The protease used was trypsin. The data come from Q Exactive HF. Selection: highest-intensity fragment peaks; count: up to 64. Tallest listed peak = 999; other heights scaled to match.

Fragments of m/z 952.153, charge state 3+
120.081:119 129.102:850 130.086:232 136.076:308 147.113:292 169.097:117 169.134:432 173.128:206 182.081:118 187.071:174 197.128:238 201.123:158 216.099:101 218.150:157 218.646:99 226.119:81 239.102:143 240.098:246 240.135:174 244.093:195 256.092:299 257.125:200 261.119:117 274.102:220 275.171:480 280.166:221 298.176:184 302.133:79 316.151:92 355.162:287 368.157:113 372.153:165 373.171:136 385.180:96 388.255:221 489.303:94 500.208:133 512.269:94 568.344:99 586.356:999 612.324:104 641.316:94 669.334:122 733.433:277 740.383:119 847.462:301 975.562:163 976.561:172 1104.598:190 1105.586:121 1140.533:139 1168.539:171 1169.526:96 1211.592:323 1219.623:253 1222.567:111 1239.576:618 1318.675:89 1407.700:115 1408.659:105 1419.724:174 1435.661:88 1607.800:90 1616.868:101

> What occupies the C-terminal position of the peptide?
K (lysine).

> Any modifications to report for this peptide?
Negative.

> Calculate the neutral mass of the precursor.
2853.437 Da, from (m/z − 1.00728) × 3.

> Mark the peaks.
y6 586.356; y1-H2O 129.102; b12 1239.576; y3 275.171; int PV-CO 169.134; a12 1211.592; y8 847.462; y1 147.113; int DEK-H2O 355.162; y7 733.433; y11 1219.623; int PV 197.128; y1-NH3 130.086; y4 388.255; int PVT-H2O 280.166; int QQ 257.125; b3 244.093; y10 1104.598; int PVT 298.176; int GE 187.071; int AAP 240.135; y13 1419.724; y9 13C 976.561; b11 1168.539; b4 372.153; y9 975.562; y2-NH3 201.123; y2 218.150; int DEK 373.171; b5 500.208; y21-NH3²⁺ 1105.586; immonium F 120.081; int AP 169.097; b12-NH3 1222.567; a3 216.099; y6-H2O 568.344; int QQQ 385.180; y5 489.303; int PVTVD 512.269; int PVTVDE 641.316; int TVD 316.151; y12 1318.675

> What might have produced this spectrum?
{"GGEQQQQQRGAAPVTVDEKNFPTLGAK": "99%"}

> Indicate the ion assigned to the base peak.
m/z 586.356 is assigned as y6, that is, the last 6 residues (PTLGAK), charge 1+.